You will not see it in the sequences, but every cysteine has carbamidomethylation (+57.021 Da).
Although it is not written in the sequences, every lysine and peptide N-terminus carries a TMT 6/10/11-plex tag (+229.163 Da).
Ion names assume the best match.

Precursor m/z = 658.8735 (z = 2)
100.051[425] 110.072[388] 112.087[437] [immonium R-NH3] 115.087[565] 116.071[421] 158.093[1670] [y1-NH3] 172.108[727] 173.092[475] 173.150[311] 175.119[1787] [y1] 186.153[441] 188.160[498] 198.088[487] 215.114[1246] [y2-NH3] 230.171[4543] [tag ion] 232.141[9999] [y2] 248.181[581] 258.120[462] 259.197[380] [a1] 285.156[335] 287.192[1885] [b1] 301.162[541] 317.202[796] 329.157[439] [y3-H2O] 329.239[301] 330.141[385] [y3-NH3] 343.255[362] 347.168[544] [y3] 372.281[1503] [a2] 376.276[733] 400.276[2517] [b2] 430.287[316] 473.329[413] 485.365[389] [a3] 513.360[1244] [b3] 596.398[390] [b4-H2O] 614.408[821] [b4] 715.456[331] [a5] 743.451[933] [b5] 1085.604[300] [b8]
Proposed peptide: GLLTELNN[+0.9840]GR [99%]
Modified residues: deamidation on N8
Chemical formula: C53[13C]4H98N15[15N]O19
Monoisotopic mass: 1315.7299 Da
Precursor error: +2.0 ppm
Explained intensity: 77%
Bonds covered: 8 of 9
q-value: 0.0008
Protein match: Light harvesting protein (Lhcf18, R1CV07)
Position in protein: 193-202
Residues whose order the peaks leave open: L6-N7

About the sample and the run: The sample material stems from Emiliania huxleyi. The proteins were cleaved with trypsin. The instrument was Q Exactive HF, and the fragmentation method was HCD.